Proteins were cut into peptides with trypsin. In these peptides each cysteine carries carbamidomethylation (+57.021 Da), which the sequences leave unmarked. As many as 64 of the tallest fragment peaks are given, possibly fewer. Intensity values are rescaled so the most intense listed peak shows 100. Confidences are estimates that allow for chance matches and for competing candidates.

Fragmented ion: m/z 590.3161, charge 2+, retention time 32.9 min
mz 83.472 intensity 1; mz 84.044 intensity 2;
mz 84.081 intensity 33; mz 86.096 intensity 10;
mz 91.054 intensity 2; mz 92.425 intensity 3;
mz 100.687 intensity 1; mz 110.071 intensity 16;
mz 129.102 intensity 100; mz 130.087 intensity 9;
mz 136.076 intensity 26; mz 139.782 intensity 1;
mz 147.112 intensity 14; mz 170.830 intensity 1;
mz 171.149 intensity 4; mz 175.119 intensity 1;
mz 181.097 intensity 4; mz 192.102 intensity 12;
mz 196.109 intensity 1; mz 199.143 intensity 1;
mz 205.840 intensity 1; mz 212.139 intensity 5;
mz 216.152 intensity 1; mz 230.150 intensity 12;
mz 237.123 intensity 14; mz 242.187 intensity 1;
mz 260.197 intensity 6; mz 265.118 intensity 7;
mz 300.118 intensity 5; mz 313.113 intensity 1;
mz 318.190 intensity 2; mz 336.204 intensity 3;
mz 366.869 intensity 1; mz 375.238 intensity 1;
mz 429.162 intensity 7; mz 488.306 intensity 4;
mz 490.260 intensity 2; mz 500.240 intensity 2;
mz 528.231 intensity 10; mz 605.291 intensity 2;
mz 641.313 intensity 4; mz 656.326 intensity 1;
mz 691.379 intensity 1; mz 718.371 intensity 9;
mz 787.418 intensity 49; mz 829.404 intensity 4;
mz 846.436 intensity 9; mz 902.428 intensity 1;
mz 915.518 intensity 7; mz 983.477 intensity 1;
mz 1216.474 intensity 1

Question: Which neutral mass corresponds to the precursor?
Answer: First m/z − 1.00728, then × 2: 1178.618 Da.

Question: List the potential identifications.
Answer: YTKPSDEVLK (confident, 99%)

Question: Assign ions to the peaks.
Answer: 147.112 -> y1; 260.197 -> y2; 488.306 -> y4; 787.418 -> y7; 915.518 -> y8; 265.118 -> b2; 490.260 -> b4; 129.102 -> y1-H2O; 130.087 -> y1-NH3; 242.187 -> y2-H2O; 902.428 -> b8-H2O; 237.123 -> a2; 300.118 -> internal-PSD; 429.162 -> internal-PSDE; 528.231 -> internal-PSDEV; 641.313 -> internal-PSDEVL; 84.044 -> immonium E-H2O; 84.081 -> immonium K-NH3; 86.096 -> immonium L/I; 136.076 -> immonium Y

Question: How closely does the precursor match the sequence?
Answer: The calculated m/z equals 590.3164; accordingly, the error equals -0.6 ppm.

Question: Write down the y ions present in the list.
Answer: y1, y2, y4, y7 and y8.